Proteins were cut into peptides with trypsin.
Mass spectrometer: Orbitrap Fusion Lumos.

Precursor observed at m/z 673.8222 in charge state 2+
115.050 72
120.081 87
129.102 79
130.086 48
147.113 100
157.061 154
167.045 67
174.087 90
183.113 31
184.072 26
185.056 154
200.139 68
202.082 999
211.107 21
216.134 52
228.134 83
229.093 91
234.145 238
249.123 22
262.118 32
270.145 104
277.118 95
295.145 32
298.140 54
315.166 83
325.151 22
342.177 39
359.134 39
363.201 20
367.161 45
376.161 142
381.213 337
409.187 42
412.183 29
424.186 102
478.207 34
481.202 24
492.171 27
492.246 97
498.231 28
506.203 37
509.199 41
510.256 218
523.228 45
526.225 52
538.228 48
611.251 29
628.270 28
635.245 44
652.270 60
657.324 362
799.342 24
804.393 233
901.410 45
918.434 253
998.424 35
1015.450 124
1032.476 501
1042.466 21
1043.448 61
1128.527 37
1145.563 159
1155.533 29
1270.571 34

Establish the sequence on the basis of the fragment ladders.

The neutral mass calculated from the precursor m/z 673.8222 and charge 2+ is 1345.630 Da.

y ladder, read from the C-terminal end, beginning with water plus a proton (19.018):
y1 147.113: +128.095 = K
y2 234.145: +87.032 = S
y3 381.213: +147.068 = F
y4 510.256: +129.043 = E
y5 657.324: +147.068 = F
y6 804.393: +147.069 = F
y7 918.434: +114.041 = N
y8 1032.476: +114.042 = N
y9 1145.563: +113.087 = L/I
From the last y ion to the whole peptide (MH+): 201.07 = a gap that may be N + S (this step gives no order)

The b series goes from the N-terminus, and its starting value is a proton (1.007):
b2 202.082: +201.075 = a gap that may be N + S (this step gives no order)
b3 315.166: +113.084 = L/I

These steps get as far as {201.075}LNNFFEFSK, leaving the gaps open. Any L could be I.

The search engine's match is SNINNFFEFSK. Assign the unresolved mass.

201.075: SN, 201.075 by calculation
Total: 1345.630 Da calculated, 1345.630 Da from the precursor.

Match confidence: 0.99
Assigned peaks:
y1: 147.113
y2: 234.145
y3: 381.213
y4: 510.256
y5: 657.324
y6: 804.393
y7: 918.434
y8: 1032.476
y9: 1145.563
b2: 202.082
b3: 315.166
y1-H2O: 129.102
y1-NH3: 130.086
y2-H2O: 216.134
y3-H2O: 363.201
y4-H2O: 492.246
y7-NH3: 901.410
y8-NH3: 1015.450
y9-NH3: 1128.527
b2-H2O: 184.072
b2-NH3: 185.056
b3-NH3: 298.140
b4-NH3: 412.183
b5-NH3: 526.225
a2: 174.087
int. NI-CO: 200.139
int. NI: 228.134
int. NN: 229.093
int. FE-CO: 249.123
int. NF: 262.118
int. FE: 277.118
int. FF: 295.145
int. NIN: 342.177
int. NNF: 376.161
int. NFF: 409.187
int. FFE: 424.186
int. NNFF: 523.228
int. NFFE: 538.228
Imm-F: 120.081